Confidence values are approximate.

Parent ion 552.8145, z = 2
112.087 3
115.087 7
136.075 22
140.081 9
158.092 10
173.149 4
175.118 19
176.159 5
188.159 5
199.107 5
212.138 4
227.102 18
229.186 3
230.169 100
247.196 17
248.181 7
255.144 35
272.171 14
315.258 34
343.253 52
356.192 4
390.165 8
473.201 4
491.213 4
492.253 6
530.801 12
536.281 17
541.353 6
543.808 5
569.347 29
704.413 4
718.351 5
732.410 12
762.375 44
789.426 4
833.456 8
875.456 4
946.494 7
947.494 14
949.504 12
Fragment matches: {"y1 +R": 175.118, "y2 +P": 272.171, "y4 +YT": 536.281, "y6 +PE": 762.375, "b1 +[+229.1629]-L": 343.253, "b3 +PE": 569.347, "b4 +Y": 732.410, "b5 +T": 833.456, "y1-NH3": 158.092, "y2-NH3": 255.144, "y3-NH3": 356.192, "a1": 315.258, "a3": 541.353, "a4": 704.413, "precursor-H2O(2+)": 543.808, "int. TP": 199.107, "int. PE": 227.102, "int. PEY": 390.165, "int. PEYT": 491.213, "R-NH3 immonium": 112.087, "Y immonium": 136.075, "intact tag": 230.169}
Likeliest peptide: [+229.1629]-LPEYTPR
Certainty: almost certain
Molecular formula: C48[13C]4H82N11[15N]O14
Error: -3.0 ppm
Explained intensity: 78%
Cleavages seen: 5 of 6
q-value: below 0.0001
From protein: Protein RCC2 (Rcc2, Q8BK67)
Organism: Mus musculus

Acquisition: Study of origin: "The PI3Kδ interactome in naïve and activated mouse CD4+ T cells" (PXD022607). The sample was sourced from Mus musculus. The sample: material: CD4+ T cell blasts; extract: streptavidin affinity purification; mixed: p110δ-AviTag vs control pull-down, unstimulated vs TCR-stimulated. Proteolytic enzyme: trypsin. Mass spectrometer: Q Exactive Plus. Fragmentation method: HCD.